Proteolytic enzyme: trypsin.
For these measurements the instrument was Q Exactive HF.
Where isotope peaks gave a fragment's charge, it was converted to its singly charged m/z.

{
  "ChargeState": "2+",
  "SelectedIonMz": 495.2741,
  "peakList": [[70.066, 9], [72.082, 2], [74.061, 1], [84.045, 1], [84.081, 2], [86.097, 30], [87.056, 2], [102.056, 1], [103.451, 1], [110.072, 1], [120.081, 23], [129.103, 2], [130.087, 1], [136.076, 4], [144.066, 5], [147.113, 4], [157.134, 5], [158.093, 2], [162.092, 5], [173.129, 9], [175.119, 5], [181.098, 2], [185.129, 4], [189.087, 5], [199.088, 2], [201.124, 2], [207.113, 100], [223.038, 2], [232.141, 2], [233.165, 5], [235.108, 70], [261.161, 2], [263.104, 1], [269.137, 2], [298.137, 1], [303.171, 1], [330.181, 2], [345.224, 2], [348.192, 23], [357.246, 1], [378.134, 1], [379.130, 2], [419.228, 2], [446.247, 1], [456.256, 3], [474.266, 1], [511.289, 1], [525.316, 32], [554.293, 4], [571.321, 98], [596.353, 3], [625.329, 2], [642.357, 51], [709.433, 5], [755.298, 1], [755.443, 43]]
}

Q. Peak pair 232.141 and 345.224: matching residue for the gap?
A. The peaks are 113.083 apart, matching leucine or isoleucine (L/I) with residue mass 113.084.

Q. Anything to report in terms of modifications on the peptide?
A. Yes, the peptide carries formylation on T6.

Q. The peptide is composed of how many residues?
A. It has 9 residues.

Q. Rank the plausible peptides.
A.
1. SFLAPT(fo)LGR (prob. 90%)

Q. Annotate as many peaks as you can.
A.
mz,ion
207.113,a2
571.321,y5
235.108,b2
642.357,y6
755.443,y7
86.097,imm L/I
348.192,b3
120.081,imm F
70.066,imm P
175.119,y1
157.134,internal-LA-28
233.165,internal-FL-28
554.293,y5-17
185.129,internal-LA
456.256,y4-18
419.228,b4
158.093,y1-17
345.224,y3
232.141,y2
330.181,b3-18
261.161,internal-FL
625.329,y6-17
474.266,y4

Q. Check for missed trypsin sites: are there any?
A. No.